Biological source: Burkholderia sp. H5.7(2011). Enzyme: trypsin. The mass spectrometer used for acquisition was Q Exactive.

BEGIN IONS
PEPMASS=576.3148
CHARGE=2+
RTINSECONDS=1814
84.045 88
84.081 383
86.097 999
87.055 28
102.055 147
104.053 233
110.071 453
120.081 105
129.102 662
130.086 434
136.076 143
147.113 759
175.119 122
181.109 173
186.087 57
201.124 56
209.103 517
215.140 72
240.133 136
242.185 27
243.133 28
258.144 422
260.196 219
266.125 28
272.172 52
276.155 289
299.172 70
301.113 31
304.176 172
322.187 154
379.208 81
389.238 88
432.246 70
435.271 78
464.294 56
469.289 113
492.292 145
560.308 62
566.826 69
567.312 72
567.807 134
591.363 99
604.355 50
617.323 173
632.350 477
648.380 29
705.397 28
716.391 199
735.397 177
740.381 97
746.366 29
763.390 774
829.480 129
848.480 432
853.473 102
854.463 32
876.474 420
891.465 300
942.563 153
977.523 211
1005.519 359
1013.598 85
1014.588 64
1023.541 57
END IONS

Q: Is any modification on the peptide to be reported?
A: No, none to report.

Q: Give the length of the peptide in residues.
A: The peptide has 9 residues.

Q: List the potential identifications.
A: RQLAYMIEK
Assignment confidence: 99%
Close rivals: -

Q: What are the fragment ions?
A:
ion	m/z
y1	147.113
y2	276.155
y3	389.238
b4	469.289
b5	632.350
b6	763.390
b7	876.474
b8	1005.519
y1-H2O	129.102
y1-NH3	130.086
y2-H2O	258.144
b6-NH3	746.366
a5	604.355
a6	735.397
a7	848.480
a8	977.523
p-H2O++	567.312
p-NH3++	567.807
int(IE-CO)	215.140
int(IE)	243.133
imm E-H2O	84.045
imm K-NH3	84.081
imm L/I	86.097
imm E	102.055
imm M	104.053
imm Y	136.076

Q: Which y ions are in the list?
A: y1, y2 and y3.

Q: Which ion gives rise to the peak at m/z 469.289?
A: It is b4 at m/z 469.289: the first 4 residues (RQLA), charge 1+.